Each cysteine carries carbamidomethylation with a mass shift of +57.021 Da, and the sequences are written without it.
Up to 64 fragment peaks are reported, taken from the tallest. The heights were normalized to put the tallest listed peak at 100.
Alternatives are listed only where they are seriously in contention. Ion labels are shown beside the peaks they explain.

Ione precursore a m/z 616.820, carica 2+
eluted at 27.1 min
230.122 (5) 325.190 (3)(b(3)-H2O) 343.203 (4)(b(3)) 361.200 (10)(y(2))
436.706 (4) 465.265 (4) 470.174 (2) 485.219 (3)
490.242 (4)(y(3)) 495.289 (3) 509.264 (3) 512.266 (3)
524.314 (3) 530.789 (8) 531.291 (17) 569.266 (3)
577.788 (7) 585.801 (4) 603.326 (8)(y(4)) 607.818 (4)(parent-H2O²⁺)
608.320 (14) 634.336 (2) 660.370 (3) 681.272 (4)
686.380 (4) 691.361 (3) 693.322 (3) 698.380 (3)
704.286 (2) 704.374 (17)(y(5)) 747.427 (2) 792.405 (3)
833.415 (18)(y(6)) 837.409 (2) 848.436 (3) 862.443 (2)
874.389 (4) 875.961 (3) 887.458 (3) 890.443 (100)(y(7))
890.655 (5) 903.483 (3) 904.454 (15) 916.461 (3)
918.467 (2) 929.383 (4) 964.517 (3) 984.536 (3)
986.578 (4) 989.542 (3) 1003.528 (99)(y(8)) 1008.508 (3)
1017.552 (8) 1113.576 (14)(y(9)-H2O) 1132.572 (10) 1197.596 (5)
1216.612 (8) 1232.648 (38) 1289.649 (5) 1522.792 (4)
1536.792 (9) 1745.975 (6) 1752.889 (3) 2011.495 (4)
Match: TQLGETLEWR (confidence 0.99)
Elemental formula: C54H85N15O18 | Theoretical neutral mass: 1231.6197 Da | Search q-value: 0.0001 | Source protein: Phosphatidylinositol transfer protein SFH5 (AM587_10014463, W2GVK1) | Residues: 72-81 | Precursor neutral mass: 1231.625 Da

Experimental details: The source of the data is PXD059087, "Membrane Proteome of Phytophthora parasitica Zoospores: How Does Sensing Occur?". In terms of species, the sample is from Phytophthora nicotianae. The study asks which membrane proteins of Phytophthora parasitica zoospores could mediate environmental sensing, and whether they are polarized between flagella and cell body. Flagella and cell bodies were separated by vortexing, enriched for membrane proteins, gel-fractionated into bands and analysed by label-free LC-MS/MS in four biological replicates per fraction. Experimental condition: material: zoospore flagella membrane fraction; time: zoospore stage; medium: V8 liquid medium, then 2% water agar for 7 days, zoospores released in water; extract: membrane-enriched (Mem-PER), SDS-PAGE gel band in-gel tryptic digest. Digestion enzyme: trypsin. The spectra were recorded on timsTOF Pro.